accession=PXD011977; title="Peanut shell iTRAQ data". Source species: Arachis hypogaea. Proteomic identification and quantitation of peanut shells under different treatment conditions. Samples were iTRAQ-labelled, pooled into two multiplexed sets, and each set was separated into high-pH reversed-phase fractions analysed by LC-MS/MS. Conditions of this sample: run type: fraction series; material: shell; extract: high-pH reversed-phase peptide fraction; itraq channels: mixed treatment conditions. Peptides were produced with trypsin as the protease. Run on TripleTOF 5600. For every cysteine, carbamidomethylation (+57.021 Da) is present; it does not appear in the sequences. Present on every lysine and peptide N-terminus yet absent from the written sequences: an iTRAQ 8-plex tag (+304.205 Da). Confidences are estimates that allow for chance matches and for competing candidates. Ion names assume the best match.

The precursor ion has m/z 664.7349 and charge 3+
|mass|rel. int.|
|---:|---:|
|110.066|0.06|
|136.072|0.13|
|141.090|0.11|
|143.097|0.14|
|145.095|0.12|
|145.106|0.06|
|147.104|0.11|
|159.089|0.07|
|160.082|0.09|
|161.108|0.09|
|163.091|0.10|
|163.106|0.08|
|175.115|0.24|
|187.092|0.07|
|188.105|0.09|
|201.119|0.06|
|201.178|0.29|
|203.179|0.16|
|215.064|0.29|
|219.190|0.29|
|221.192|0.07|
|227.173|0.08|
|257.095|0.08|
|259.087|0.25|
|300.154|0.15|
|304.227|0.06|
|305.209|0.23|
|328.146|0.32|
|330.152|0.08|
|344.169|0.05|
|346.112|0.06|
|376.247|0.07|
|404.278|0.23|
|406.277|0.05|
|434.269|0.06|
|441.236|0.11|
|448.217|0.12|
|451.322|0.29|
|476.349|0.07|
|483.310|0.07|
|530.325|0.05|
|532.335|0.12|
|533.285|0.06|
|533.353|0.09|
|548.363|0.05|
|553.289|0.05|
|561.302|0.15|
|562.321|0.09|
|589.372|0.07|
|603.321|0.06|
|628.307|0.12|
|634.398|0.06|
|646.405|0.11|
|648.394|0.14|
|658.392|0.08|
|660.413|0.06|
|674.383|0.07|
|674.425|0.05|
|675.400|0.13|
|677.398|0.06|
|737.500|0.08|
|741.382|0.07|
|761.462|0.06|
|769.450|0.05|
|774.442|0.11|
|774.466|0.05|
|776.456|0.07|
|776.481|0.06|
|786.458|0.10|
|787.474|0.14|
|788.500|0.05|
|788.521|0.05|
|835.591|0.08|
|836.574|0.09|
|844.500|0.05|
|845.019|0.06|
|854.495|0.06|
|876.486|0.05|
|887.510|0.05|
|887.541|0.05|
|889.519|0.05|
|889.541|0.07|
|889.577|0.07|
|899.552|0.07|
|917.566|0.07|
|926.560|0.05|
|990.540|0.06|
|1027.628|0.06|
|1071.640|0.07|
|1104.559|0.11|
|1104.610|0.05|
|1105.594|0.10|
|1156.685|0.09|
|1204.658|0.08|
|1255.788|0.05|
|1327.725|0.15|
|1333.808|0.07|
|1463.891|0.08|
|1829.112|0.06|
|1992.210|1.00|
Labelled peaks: y5 at 658.392; y6 +Q at 786.458; b1 +K at 737.500; b2 +V at 836.574; b3++ +E at 483.310; b7 at 1463.891; p at 1992.210
Sequences that fit:
1. KVEQLQELIQR (prob. 90%)
Mods: only the fixed ones; Precursor error: -8.0 ppm; Bonds covered: 6 of 10; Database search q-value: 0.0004